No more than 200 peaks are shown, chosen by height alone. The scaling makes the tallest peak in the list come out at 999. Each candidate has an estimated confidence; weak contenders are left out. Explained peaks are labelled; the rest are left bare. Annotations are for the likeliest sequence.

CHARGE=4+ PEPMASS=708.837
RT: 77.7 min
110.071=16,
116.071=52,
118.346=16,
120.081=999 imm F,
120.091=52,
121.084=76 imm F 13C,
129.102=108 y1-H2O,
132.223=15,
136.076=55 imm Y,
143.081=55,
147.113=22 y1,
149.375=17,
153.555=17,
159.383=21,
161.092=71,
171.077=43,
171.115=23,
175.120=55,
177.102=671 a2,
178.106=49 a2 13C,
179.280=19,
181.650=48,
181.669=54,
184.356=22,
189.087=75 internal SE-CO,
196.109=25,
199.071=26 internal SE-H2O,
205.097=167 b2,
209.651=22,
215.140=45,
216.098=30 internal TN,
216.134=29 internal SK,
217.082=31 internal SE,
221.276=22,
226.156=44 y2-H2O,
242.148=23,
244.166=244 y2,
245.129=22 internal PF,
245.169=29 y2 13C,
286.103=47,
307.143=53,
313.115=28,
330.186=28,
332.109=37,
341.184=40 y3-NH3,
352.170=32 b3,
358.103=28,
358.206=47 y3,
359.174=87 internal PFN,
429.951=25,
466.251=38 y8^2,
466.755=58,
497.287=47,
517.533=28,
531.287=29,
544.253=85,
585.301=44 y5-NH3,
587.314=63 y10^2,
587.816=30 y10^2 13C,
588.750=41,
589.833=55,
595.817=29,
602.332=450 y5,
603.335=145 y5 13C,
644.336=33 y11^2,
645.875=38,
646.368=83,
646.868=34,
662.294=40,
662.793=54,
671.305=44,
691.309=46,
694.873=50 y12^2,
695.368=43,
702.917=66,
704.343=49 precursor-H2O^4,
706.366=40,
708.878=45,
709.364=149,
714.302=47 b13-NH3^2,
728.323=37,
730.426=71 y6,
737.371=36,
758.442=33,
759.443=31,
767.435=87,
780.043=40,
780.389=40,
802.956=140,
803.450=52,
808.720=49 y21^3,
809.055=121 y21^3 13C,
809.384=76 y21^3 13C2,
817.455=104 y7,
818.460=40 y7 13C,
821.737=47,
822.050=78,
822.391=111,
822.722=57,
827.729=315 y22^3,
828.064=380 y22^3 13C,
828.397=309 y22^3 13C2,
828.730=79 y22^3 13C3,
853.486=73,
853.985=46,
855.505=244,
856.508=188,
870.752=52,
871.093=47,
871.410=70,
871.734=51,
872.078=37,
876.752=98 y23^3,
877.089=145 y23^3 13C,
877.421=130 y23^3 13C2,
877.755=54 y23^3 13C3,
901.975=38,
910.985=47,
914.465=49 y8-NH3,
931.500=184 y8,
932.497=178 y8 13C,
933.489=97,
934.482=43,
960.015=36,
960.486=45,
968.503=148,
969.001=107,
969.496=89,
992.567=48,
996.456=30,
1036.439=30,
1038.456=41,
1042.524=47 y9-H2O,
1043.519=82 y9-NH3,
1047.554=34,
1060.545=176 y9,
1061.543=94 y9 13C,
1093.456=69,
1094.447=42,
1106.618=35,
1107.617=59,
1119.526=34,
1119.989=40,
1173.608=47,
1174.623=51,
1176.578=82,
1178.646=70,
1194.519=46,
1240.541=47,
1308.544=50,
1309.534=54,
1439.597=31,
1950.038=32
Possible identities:
- GFFGSENRPSYSDTNLENSKPFNPK	99%
Calculated mass: 2831.3151 Da
Explained intensity: 56%
Backbone bonds with an ion: 14 of 24
Source protein: Siderophore export accessory protein MmpS4 (mmpS4, P9WJS9)
Position in protein: 27-51
Species: Mycobacterium tuberculosis
Order taken from the database: G1-F2, S5-D13, P21-F22

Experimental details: Sample source (organism): Mycobacterium tuberculosis H37Rv. Proteins were cut into peptides with trypsin. Tandem mass spectra were obtained on Orbitrap Eclipse.